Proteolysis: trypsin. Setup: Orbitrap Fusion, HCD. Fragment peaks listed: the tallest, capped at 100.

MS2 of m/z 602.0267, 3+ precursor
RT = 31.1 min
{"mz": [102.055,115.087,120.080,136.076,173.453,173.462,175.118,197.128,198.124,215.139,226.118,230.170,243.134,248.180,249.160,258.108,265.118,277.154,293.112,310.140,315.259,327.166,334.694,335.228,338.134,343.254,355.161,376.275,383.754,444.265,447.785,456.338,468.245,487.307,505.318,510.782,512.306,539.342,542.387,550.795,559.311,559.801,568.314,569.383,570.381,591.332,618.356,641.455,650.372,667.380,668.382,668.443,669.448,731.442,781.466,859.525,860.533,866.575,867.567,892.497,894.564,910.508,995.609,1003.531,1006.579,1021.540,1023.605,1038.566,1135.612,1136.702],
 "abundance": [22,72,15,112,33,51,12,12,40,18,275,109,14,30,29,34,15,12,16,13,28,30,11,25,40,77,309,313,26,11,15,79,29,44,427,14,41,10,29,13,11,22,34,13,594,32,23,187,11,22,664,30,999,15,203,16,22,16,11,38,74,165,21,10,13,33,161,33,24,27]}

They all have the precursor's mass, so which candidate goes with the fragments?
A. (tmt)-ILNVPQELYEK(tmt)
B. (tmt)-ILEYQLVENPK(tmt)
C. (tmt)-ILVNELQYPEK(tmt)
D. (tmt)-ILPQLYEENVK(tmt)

Choose A, (tmt)-ILNVPQELYEK(tmt).

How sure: 99%
Assigned peaks: 102.055 [immonium E], 136.076 [immonium Y], 197.128 [internal VP], 198.124 [internal PQ-CO], 215.139 [internal EL-CO], 226.118 [internal PQ], 230.170 [intact tag], 243.134 [internal EL], 249.160 [internal LY-CO], 258.108 [internal QE], 265.118 [internal YE-CO], 277.154 [internal LY], 293.112 [internal YE], 315.259 [a1], 334.694 [y3++], 343.254 [b1], 355.161 [internal PQE], 376.275 [y1], 456.338 [b2], 468.245 [internal PQEL], 487.307 [y2-H2O], 505.318 [y2], 510.782 [y6-H2O++], 542.387 [a3], 559.311 [y7-H2O++], 559.801 [y7-NH3++], 568.314 [y7++], 570.381 [b3], 641.455 [a4], 650.372 [y3-H2O], 668.382 [y3], 669.448 [b4], 781.466 [y4], 892.497 [y5-H2O], 894.564 [b6], 910.508 [y5], 995.609 [a7], 1006.579 [b7-NH3], 1021.540 [y6-NH3], 1023.605 [b7], 1038.566 [y6], 1135.612 [y7]